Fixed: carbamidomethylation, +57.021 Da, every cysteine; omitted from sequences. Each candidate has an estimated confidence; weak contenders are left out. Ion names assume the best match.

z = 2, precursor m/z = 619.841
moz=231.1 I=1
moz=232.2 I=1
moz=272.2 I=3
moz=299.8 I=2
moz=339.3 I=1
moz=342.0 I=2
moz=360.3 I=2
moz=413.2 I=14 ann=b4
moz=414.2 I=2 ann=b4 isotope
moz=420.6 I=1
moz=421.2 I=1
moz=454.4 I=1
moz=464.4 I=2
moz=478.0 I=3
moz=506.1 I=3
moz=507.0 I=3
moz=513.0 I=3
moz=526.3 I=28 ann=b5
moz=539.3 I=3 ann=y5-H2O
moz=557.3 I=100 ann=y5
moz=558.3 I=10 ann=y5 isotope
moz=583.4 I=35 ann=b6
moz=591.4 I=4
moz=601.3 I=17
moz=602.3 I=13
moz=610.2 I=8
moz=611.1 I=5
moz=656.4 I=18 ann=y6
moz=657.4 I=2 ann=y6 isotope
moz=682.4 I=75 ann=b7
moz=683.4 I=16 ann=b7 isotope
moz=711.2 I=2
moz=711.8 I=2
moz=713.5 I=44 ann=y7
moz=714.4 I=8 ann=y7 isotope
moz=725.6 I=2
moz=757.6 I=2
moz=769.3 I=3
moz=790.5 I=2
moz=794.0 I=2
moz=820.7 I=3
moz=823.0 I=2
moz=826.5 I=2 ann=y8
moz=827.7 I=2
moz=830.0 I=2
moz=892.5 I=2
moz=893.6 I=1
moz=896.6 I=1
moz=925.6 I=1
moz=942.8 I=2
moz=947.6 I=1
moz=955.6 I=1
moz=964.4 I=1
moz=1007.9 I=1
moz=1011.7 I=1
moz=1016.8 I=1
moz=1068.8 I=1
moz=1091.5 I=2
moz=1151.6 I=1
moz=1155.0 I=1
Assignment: [Formyl]-VVDALGVPIDGR
Estimated confidence: 0.90
Mods: formylation on the N-terminus
Chemical formula: C54H91N15O18
Calculated monoisotopic mass: 1237.6667 Da
Bonds covered: 4 of 11
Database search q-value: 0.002
Order not shown by the fragments: V1-A4, P8-R12

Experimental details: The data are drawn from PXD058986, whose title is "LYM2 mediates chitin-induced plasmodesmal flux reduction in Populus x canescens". Material from Populus tremula x Populus alba was analysed. The sample: strain: INRA 717-1B4; material: leaf; extract: chitin bead affinity pull-down, SDS-PAGE gel slice in-gel tryptic digest. Peptides were produced with trypsin as the protease. The instrument was LTQ Orbitrap Velos. The fragment scans are low resolution (about ±0.5 m/z).